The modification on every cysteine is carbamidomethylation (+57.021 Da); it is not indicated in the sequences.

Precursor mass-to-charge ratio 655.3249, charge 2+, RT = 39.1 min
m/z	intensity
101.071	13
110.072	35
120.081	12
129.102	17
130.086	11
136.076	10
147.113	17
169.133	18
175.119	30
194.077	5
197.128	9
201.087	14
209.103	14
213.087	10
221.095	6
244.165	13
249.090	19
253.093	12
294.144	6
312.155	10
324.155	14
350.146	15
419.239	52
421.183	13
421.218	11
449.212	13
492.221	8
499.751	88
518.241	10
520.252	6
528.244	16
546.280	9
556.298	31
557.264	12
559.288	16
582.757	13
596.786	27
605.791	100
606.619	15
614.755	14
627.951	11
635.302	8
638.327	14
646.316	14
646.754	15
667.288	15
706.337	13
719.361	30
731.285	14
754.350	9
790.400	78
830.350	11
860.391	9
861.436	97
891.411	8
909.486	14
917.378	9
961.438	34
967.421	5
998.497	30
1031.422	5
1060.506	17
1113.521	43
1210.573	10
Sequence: VPDHAAYHPFR
Confidence: confident
Alternatives: none close
Mods: none
Share of listed intensity explained: 67%
Backbone bonds with an ion: 9 of 10
Measured neutral mass: 1308.635 Da
Identified fragments: 605.791 y10++; 861.436 y7; 499.751 y8++; 790.400 y6; 419.239 y3; 1113.521 y9; 110.072 immonium H; 556.298 y4; 719.361 y5; 175.119 y1; 998.497 y8; 596.786 y10-H2O++; 169.133 a2; 350.146 PDH internal; 209.103 HA internal; 646.316 parent-H2O++; 421.183 PDHA internal; 449.212 b4; 120.081 immonium F; 557.264 y9++; 253.093 DH internal; 421.218 a4; 136.076 immonium Y; 312.155 b3; 213.087 PD internal; 1210.573 y10; 754.350 b7; 197.128 b2; 891.411 b8; 492.221 PDHAA internal; 520.252 b5; 294.144 b3-H2O

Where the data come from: Organism(s): Homo sapiens. Fragmentation = HCD.